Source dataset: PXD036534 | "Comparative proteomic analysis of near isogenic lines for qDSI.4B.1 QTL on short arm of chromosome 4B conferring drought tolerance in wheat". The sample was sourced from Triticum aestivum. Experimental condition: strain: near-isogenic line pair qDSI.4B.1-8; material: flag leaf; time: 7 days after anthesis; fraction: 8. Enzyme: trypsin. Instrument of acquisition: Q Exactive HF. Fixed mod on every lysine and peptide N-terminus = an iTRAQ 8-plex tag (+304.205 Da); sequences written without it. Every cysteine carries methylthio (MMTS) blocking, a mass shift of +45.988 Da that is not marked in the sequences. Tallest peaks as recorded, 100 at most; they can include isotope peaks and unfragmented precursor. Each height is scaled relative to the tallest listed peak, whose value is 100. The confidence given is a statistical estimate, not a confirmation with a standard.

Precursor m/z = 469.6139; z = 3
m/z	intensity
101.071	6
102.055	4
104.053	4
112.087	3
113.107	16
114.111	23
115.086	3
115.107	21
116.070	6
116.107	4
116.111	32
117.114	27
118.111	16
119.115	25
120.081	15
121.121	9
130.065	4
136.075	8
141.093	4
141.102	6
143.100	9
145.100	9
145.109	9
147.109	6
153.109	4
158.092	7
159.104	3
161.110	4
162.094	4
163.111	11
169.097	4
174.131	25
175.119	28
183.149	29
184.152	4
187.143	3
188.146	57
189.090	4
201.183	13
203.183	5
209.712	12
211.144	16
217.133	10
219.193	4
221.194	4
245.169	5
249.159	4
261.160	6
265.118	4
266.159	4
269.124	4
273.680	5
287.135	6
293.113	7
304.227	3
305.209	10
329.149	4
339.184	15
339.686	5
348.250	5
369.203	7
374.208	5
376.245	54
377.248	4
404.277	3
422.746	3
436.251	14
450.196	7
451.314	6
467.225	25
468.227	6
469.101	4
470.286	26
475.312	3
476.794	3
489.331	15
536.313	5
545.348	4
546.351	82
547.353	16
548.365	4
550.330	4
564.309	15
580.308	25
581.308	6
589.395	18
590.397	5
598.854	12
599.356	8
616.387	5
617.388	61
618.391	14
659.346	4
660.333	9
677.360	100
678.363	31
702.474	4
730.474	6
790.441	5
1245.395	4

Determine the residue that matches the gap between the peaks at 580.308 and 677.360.
Spacing 97.052 -> proline (P), residue mass 97.053.

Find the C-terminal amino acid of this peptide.
Arginine (R)

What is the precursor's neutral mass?
It is 1405.820 Da, since (m/z − 1.00728) × 3 gives that value.

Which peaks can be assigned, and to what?
y(1) 175.119
y(3) 467.225
y(4) 580.308
y(5) 677.360
y(5)²⁺ 339.184
y(6) 790.441
b(1) 376.245
b(2) 489.331
b(3) 546.351
b(4) 617.388
b(5) 730.474
y(1)-NH3 158.092
y(2)-NH3 287.135
y(3)-NH3 450.196
y(5)-H2O 659.346
y(5)-NH3 660.333
a(1) 348.250
a(4) 589.395
a(5) 702.474
LP-CO internal 183.149
LP internal 211.144
YE-CO internal 265.118
YE internal 293.113
PLY internal 374.208
imm(E) 102.055
imm(R-NH3) 112.087
imm(Y) 136.075
whole tag 305.209
reporter ion 113.107
reporter ion 114.111
reporter ion 115.107
reporter ion 116.107
reporter ion 116.111
reporter ion 117.114
reporter ion 118.111
reporter ion 119.115
reporter ion 121.121
LP-CO internal 13C 184.152
y(5)²⁺ 13C 339.686
b(1) 13C 377.248
y(3) 13C 468.227
b(3) 13C 547.353
y(4) 13C 581.308
a(4) 13C 590.397
b(4) 13C 618.391
y(5) 13C 678.363

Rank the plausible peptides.
ALGALPLYER - 99%

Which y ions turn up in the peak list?
y1, y3, y4, y5 and y6.

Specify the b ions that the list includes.
b1, b2, b3, b4 and b5.

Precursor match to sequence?
The computed m/z is 469.6151; the error is therefore -2.7 ppm.